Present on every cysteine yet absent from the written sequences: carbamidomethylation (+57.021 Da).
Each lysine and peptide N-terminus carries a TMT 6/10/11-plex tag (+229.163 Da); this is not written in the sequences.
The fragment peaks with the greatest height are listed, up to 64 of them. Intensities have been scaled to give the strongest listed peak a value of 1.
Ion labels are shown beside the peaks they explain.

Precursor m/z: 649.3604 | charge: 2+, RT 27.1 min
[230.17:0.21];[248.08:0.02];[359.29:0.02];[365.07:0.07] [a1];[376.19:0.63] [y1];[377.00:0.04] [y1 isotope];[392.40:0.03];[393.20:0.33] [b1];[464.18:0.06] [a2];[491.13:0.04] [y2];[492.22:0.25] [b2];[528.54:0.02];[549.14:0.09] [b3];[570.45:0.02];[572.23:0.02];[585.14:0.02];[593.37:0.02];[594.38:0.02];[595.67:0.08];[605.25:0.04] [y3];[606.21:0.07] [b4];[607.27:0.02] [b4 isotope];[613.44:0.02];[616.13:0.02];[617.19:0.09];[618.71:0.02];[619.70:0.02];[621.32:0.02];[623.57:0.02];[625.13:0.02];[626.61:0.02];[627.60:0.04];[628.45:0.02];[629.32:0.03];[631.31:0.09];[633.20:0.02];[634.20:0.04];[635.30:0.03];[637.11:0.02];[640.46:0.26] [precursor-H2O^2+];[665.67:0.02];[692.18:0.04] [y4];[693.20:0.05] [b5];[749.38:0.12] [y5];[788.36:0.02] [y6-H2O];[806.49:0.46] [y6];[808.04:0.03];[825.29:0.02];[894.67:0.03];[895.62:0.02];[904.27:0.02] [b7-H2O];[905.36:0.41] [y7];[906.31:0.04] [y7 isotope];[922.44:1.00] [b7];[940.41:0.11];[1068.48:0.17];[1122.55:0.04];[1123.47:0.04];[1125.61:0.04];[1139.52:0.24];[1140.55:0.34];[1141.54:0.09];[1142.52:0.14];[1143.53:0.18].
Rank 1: YVGGSNDK
Match probability: 99%
Elemental formula: C51[13C]8H94N12[15N]2O18 | Calculated mass: 1296.7080 Da | Error: -1.3 ppm | Cleavages seen: 7 of 7 | Neutral mass: 1296.706 Da

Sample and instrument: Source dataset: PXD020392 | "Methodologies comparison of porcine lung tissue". The sample originates from Sus scrofa domesticus. Experimental condition: material: lung tissue; tmt mix: control and hydrogen sulfide inhalation lung samples; fraction: fraction 4. The peptides come from proteins digested with trypsin. Fragmentation: CID; instrument: Orbitrap Fusion Lumos. The fragment scans are low resolution (about ±0.5 m/z).